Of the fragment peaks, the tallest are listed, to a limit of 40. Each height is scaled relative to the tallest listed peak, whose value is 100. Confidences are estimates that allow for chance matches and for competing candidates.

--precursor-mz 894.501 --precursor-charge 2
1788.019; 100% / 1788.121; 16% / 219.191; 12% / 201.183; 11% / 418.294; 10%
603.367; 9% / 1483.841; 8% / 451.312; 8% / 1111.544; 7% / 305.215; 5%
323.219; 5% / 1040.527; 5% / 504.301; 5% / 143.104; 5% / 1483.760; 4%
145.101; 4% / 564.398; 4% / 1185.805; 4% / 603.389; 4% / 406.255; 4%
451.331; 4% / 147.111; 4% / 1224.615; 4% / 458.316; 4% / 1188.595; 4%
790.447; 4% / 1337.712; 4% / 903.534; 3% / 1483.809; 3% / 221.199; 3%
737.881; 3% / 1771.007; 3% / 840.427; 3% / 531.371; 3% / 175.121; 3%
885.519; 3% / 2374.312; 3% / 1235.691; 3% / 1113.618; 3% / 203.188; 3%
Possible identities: {"(+304.21)-TFTGEAEALLK(+304.21)": "99%"}
PTMs: an iTRAQ 8-plex tag on the N-terminus and an iTRAQ 8-plex tag on K11; Elemental formula: C67[13C]14H134N18[15N]2O24; Calculated monoisotopic mass: 1787.0290 Da; Matched intensity: 49%; Bonds covered: 7 of 10; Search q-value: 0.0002; Neutral mass: 1786.987 Da; Stretches of unproven order: T3-E5, A6-E7
Peak labels:
1788.019; 100% (parent) / 1788.121; 16% (?) / 219.191; 12% (?) / 201.183; 11% (?) / 418.294; 10% (?)
603.367; 9% (?) / 1483.841; 8% (?) / 451.312; 8% (y1) / 1111.544; 7% (b8) / 305.215; 5% (?)
323.219; 5% (?) / 1040.527; 5% (b7) / 504.301; 5% (?) / 143.104; 5% (?) / 1483.760; 4% (?)
145.101; 4% (?) / 564.398; 4% (y2) / 1185.805; 4% (?) / 603.389; 4% (?) / 406.255; 4% (b1)
451.331; 4% (?) / 147.111; 4% (?) / 1224.615; 4% (b9) / 458.316; 4% (?) / 1188.595; 4% (?)
790.447; 4% (?) / 1337.712; 4% (b10) / 903.534; 3% (?) / 1483.809; 3% (?) / 221.199; 3% (?)
737.881; 3% (?) / 1771.007; 3% (?) / 840.427; 3% (b5) / 531.371; 3% (?) / 175.121; 3% (?)
885.519; 3% (parent-H2O++) / 2374.312; 3% (?) / 1235.691; 3% (y9) / 1113.618; 3% (?) / 203.188; 3% (?)

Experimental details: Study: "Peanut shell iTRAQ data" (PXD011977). Organism of origin: Arachis hypogaea. Conditions of this sample: run type: fraction series; material: shell; extract: high-pH reversed-phase peptide fraction; itraq channels: mixed treatment conditions. Protease for the digest: trypsin. The mass spectrometer was TripleTOF 5600.